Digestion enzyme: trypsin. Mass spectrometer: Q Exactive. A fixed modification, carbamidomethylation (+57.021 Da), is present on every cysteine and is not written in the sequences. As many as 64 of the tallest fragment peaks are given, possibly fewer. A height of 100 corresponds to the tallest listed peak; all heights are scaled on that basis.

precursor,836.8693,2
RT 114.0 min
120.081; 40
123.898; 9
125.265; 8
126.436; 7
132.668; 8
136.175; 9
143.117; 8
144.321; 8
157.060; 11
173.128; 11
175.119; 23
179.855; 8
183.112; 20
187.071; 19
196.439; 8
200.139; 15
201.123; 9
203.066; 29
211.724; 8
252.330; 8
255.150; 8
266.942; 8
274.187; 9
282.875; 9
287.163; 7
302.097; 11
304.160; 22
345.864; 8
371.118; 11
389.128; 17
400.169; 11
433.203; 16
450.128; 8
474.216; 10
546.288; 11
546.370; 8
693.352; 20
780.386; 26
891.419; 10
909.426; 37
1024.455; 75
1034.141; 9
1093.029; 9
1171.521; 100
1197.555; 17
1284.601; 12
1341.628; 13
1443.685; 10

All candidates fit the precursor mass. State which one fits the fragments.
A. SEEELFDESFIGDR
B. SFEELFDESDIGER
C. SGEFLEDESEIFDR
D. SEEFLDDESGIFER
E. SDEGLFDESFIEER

Answer: E (SDEGLFDESFIEER).

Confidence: firm, 99%
Peak annotations:
- 120.08: immonium F
- 175.12: y(1)
- 187.07: internal EG
- 203.07: b(2)
- 302.10: internal DEG
- 304.16: y(2)
- 371.12: b(4)-H2O
- 389.13: b(4)
- 433.20: y(3)
- 546.29: y(4)
- 693.35: y(5)
- 780.39: y(6)
- 891.42: y(7)-H2O
- 909.43: y(7)
- 1024.46: y(8)
- 1171.52: y(9)
- 1284.60: y(10)
- 1341.63: y(11)